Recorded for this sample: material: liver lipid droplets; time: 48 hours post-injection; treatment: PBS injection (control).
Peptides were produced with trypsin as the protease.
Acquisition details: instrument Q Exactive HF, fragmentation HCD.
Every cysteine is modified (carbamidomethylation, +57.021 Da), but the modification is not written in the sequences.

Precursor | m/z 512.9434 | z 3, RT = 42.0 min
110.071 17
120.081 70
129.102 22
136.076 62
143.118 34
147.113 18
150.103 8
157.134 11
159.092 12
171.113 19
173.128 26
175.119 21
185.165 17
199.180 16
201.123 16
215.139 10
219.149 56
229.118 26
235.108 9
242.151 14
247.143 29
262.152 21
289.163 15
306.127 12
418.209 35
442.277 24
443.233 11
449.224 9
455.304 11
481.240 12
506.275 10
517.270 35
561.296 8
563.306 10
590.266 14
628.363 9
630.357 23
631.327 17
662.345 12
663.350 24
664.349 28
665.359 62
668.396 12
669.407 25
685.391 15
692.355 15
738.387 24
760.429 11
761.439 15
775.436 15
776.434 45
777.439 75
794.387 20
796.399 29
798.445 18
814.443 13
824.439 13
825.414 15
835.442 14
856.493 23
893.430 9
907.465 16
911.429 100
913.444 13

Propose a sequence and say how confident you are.
#1 KNPSGFYLLVEGGR	0.99

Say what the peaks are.
120.08 [F immonium] | 136.08 [Y immonium] | 175.12 [y1] | 289.16 [y3] | 418.21 [y4] | 517.27 [y5] | 630.36 [y6] | 631.33 [b6] | 794.39 [b7] | 907.47 [b8]

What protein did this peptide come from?
Alkaline phosphatase (F2P81_013289, A0A6A4SWZ4), residues 347 to 360; the same sequence is also encoded elsewhere (other genes: 2).

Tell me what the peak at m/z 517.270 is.
The annotation at m/z 517.270 is y5, which stands for the last 5 residues (VEGGR), charge 1+.